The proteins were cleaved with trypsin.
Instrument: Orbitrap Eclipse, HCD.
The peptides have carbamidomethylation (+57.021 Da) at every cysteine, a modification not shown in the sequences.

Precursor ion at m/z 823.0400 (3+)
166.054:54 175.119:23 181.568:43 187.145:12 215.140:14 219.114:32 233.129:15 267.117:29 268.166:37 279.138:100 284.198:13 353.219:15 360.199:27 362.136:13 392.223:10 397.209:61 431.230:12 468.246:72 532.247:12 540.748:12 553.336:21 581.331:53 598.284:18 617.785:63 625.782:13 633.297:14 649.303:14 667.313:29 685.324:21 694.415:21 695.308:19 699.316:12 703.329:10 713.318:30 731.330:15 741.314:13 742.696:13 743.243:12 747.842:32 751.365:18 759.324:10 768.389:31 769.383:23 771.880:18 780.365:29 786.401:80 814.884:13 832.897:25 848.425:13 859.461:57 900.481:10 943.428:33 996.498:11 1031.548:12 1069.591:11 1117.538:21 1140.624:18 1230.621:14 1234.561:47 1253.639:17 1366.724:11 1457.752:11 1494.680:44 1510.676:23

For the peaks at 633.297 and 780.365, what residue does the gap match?
Gap: 147.068 | Match: phenylalanine (F) | Residue mass: 147.068

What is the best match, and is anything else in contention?
YM[Oxidation]DTYLK[Acetyl]PYPGHYFTGDGAGR
Match confidence: very high, 98%

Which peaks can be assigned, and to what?
175.119 y1; 360.199 y4; 362.136 b3-CH4SO; 431.230 int K[Acetyl]PY; 532.247 y6; 540.748 y10^2; 617.785 y12^2; 633.297 y7; 699.316 y13^2; 747.842 y14^2; 780.365 y8; 832.897 y15^2; 943.428 y9; 1234.561 y12; 1494.680 y14

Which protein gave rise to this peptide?
Acetyl-coenzyme A synthetase 2 (ACS2, P52910), residues 500 to 520.